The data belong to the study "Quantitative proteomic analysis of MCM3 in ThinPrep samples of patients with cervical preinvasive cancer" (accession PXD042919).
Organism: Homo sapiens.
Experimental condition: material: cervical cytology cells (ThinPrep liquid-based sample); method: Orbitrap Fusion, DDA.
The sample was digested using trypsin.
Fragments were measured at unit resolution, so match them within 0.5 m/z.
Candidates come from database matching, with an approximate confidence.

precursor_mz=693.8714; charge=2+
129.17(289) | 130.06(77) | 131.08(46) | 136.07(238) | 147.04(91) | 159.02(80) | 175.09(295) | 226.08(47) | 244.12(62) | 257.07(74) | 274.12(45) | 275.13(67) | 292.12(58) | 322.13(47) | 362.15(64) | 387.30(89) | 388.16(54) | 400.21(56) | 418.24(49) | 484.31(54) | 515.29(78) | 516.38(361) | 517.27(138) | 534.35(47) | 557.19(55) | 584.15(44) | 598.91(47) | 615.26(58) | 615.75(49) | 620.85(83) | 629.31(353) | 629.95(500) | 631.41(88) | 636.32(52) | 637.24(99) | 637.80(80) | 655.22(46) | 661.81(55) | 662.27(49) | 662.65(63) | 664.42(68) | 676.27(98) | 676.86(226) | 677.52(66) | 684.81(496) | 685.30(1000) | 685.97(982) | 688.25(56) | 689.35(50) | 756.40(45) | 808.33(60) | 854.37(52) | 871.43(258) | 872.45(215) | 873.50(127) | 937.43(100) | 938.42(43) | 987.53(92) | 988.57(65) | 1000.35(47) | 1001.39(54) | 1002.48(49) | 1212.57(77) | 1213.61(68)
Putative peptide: ENRDLKDEIVR (prob. 99%)
Chemical formula: C57H99N19O21
Calculated monoisotopic mass: 1385.7263 Da
Matched intensity: 39%
Backbone bonds with an ion: 9 of 10
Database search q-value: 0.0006
Source protein: Desmoplakin (DSP, P15924)
Position in protein: 1245-1255
Measured neutral mass: 1385.728 Da
Order not shown by the fragments: L5-K6
Peak annotations: y1 (175.09), y2 (274.12), y3 (387.30), y4 (516.38), y5 (631.41), y8 (987.53), y10^2 (629.31), b2 (244.12), b3 (400.21), b4 (515.29), b6 (756.40), b7 (871.43), b8 (1000.35), b10 (1212.57), y2-17 (257.07), b2-18 (226.08), b7-17 (854.37), prec-18^2 (685.30), y4 13C (517.27), y8 13C (988.57), b10 13C (1213.61)